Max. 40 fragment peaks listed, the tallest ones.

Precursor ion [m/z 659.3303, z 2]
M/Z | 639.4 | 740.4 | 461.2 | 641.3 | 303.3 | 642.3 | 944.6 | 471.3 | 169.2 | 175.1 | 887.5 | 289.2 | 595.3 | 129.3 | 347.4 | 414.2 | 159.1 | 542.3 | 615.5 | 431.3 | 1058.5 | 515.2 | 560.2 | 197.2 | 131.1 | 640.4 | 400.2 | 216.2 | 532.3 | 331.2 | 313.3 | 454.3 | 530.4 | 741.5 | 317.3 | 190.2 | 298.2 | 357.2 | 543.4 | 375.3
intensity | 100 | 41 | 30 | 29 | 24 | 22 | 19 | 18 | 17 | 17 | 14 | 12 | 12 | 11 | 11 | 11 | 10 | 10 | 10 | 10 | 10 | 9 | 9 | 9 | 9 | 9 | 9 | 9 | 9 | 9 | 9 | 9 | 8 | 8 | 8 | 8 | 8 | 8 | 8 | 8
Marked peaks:
ion	m/z
y1	175.1
y4	471.3
y5	542.3
y6	639.4
y7	740.4
y8	887.5
y9	944.6
y10	1058.5
b2	159.1
b5	431.3
y4-NH3	454.3
b5-NH3	414.2
b6-H2O	560.2
a2	131.1
y6 iso1	640.4
y7 iso1	741.5
Match: SATNGFTPAPQAR (near certain)
Mods: none; Formula: C56H88N18O19; Calculated mass: 1316.6473 Da; Mass error: -1.0 ppm; Matched intensity: 51%; Backbone bonds with an ion: 9 of 12; Order not shown by the fragments: S1-A2, P10-A12

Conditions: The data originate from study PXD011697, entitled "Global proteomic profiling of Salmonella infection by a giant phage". The sample originates from Salmonella phage SPN3US. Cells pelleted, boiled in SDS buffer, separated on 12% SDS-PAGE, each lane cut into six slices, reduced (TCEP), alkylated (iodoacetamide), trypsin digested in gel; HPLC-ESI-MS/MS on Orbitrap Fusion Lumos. Recorded for this sample: material: cells; medium: M9CA medium with glucose. Peptides were generated by digestion with trypsin. Acquired on Orbitrap Fusion Lumos. Fragment tolerance: 0.5 m/z.